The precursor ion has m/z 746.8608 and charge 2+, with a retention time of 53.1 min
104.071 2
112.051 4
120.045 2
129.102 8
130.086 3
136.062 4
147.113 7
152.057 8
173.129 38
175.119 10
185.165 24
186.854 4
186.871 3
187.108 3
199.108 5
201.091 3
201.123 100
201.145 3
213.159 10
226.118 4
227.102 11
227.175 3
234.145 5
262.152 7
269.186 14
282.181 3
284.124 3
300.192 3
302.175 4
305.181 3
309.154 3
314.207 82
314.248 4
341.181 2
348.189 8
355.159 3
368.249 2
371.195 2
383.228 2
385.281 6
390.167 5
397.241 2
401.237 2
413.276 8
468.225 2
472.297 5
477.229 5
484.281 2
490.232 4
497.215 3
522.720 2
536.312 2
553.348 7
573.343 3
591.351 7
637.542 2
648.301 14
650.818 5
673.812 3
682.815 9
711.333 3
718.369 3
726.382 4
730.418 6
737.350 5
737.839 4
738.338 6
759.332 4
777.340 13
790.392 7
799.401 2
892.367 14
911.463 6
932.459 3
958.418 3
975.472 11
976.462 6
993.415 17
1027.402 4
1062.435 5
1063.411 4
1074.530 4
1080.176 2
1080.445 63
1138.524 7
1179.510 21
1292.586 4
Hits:
1. SLLVSTDEGNENSK, 99%
PTMs: none
Formula: C60H101N17O27
Monoisotopic mass: 1491.7053 Da
Share of listed intensity explained: 66%
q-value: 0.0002
Protein: 3'-5' exoribonuclease HELZ2 (HELZ2, Q9BYK8)
Location: 2725-2738
Organism: Homo sapiens
Peak labels:
129.102 y1-H2O
130.086 y1-NH3
147.113 y1
173.129 a2
185.165 internal-LV-CO
187.108 internal-VS
201.123 b2
213.159 internal-LV
227.175 internal-LL
234.145 y2
282.181 internal-LVS-H2O
300.192 internal-LVS
314.207 b3
348.189 y3
385.281 a4
401.237 internal-LVST
413.276 b4
477.229 y4
497.215 y9++
648.301 y6
738.338 p-NH3++
759.332 y7-H2O
777.340 y7
892.367 y8
993.415 y9
1062.435 y10-H2O
1063.411 y10-NH3
1080.445 y10
1179.510 y11
1292.586 y12
Likely interfering peptide: AGPEYGQGM(+15.99)NPISR [z=2] - y1 175.119, b3 226.118, y2 262.152, b4 355.159, y7 790.392, y9 975.472

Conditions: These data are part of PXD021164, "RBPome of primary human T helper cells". Taxonomy: Homo sapiens. Conditions of this sample: material: induced regulatory CD4+ T cells; treatment: UV crosslinking; extract: oligo-dT RNA interactome capture eluate, RNase treated. Enzyme: trypsin. Instrument used: Q Exactive HF. Fragmentation used: HCD.